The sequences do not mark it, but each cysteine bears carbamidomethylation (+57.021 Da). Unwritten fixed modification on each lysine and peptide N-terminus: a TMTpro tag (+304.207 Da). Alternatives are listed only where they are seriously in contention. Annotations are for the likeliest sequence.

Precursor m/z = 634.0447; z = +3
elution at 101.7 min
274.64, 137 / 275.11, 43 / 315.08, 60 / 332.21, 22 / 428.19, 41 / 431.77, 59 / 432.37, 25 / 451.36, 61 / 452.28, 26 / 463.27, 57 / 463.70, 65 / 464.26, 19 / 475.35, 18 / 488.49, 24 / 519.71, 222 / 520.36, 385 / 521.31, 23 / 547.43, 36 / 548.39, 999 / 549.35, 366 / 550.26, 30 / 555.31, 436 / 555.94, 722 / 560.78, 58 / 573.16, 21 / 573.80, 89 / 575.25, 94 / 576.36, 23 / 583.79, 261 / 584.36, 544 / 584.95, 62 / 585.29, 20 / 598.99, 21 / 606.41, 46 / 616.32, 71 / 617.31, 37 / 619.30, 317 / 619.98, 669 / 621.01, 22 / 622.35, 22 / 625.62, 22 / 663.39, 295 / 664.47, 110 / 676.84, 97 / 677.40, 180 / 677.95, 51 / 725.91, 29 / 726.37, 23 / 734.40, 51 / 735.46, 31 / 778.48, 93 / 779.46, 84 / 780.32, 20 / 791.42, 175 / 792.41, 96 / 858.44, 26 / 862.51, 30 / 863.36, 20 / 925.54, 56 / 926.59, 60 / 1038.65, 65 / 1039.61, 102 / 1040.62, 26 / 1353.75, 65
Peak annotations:
  451.36 y1+ +K
  548.39 y2+ +P
  274.64 y2++
  663.39 y3+ +D
  332.21 y3++
  734.40 y4+ +A
  791.42 y5+ +G
  862.51 y6+ +A
  431.77 y6++
  488.49 y7++ +L
  475.35 b2+ +GL
  622.35 b3+ +F
  778.48 b5+ +GV
  925.54 b6+ +F
  463.27 b6++
  1038.65 b7+ +L
  519.71 b7++
  555.31 b8++ +A
  583.79 b9++ +G
  619.30 b10++ +A
  676.84 b11++ +D
  575.25 b9-H2O++ or b9-NH3++
  549.35 y2+ isotope
  664.47 y3+ isotope
  735.46 y4+ isotope
  792.41 y5+ isotope
  863.36 y6+ isotope
First choice: GLFGVFLAGADPK (prob. 99%)
Error: +0.4 ppm; Share of listed intensity explained: 52%; Cleavages seen: 10 of 12; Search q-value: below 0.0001; Stretches of unproven order: G1-L2, G4-V5

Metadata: The sample under study is from Streptomyces formicae. Recorded for this sample: material: whole-cell biomass; medium: SFM agar; time: 5 days growth. Peptides were produced with trypsin as the protease. The instrument was Orbitrap Eclipse, and the fragmentation method was CID. The fragment scans are low resolution (about ±0.5 m/z).